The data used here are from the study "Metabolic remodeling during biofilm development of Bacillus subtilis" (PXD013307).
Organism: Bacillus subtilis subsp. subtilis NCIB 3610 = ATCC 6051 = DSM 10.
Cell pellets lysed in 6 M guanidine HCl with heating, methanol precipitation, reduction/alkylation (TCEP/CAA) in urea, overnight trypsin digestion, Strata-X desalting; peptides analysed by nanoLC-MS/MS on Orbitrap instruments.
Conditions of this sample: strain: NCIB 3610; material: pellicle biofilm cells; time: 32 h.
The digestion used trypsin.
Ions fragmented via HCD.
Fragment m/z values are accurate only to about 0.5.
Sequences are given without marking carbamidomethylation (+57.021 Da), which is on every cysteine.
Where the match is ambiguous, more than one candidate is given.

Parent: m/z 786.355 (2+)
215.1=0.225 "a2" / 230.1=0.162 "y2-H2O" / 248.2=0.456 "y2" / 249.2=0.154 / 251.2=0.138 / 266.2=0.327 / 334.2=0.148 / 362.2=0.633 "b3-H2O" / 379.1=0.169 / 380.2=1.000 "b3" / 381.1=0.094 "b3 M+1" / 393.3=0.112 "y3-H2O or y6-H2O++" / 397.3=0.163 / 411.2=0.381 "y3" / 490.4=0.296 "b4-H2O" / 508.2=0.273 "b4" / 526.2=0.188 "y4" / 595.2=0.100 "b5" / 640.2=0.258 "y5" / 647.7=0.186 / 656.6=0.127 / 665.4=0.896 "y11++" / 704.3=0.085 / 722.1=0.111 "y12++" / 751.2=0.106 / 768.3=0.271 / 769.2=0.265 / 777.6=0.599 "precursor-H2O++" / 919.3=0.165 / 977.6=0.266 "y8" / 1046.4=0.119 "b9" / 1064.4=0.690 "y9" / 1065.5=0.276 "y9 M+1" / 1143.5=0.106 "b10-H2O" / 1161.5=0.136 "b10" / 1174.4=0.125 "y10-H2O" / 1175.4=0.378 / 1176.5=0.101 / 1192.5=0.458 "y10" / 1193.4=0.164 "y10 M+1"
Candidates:
#1 ELHQSSSYNDYTK 99%
Mods: none; Bond coverage: 9 of 12; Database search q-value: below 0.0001; Protein match: Uncharacterized membrane protein YvbJ (yvbJ, O32247); Protein positions: 409-421